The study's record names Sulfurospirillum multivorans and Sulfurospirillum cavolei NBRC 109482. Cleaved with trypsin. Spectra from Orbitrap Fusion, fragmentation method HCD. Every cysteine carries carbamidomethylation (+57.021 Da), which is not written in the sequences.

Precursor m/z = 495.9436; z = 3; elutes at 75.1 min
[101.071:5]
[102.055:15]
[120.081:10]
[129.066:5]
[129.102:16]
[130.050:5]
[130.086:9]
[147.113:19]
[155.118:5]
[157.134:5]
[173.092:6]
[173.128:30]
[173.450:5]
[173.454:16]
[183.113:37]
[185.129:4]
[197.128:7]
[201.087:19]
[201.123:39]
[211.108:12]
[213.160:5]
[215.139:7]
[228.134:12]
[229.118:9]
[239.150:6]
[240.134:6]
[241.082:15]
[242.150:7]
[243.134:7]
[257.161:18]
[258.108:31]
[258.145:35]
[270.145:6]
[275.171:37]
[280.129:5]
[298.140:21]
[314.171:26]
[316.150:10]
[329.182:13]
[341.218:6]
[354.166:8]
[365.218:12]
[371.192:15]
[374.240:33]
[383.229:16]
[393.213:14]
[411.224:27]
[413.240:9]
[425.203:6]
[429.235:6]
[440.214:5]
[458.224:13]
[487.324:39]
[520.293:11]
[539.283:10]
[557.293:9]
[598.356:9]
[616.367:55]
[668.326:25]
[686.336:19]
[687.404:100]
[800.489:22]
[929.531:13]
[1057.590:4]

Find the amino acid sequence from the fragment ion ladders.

A precursor at m/z 495.9436 with charge 3+ means a neutral mass of 1484.809 Da.

Take water plus a proton (19.018) as the start and read the y series from the C-terminus:
y1 147.113: +128.095 = K
y2 275.171: +128.058 = Q
y3 374.240: +99.069 = V
y4 487.324: +113.084 = L/I
y5 616.367: +129.043 = E
y6 687.404: +71.037 = A
y7 800.489: +113.085 = L/I
y8 929.531: +129.042 = E
y9 1057.590: +128.059 = Q
Subtracting the last y ion from MH+: 428.23 = an open gap

b-ion series, N-terminus onward, starting at 1.007 (a proton):
b2 229.118: +228.111 = a gap (could be D + L/I, or E + V, or M + P, in either order)
b3 316.150: +87.032 = S
b4 429.235: +113.085 = L/I
b5 557.293: +128.058 = Q
b6 686.336: +129.043 = E

Partial sequence: [228.111]SLQELAELVQK. Read L as L or I.

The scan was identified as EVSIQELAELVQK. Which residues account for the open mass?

228.111: EV, 228.111 by calculation
Calculated mass 1484.809 Da; observed 1484.809 Da.

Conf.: confident
Fragment matches: 147.113 [y1], 275.171 [y2], 374.240 [y3], 487.324 [y4], 616.367 [y5], 687.404 [y6], 800.489 [y7], 929.531 [y8], 1057.590 [y9], 229.118 [b2], 316.150 [b3], 429.235 [b4], 557.293 [b5], 686.336 [b6], 129.102 [y1-H2O], 130.086 [y1-NH3], 257.161 [y2-H2O], 258.145 [y2-NH3], 598.356 [y5-H2O], 520.293 [y9-H2O^2], 211.108 [b2-H2O], 298.140 [b3-H2O], 411.224 [b4-H2O], 539.283 [b5-H2O], 668.326 [b6-H2O], 102.055 [a1], 201.123 [a2], 157.134 [int(LA-CO)], 173.092 [int(AE-CO)], 185.129 [int(LA)], 201.087 [int(AE)], 213.160 [int(LV)], 215.139 [int(EL-CO)], 228.134 [int(VQ)], 242.150 [int(IQ)], 243.134 [int(EL)], 258.108 [int(QE)], 314.171 [int(ELA)], 329.182 [int(SIQ)], 341.218 [int(LVQ)], 371.192 [int(IQE)], 413.240 [int(AELV)], 458.224 [int(SIQE)], 101.071 [Q immonium]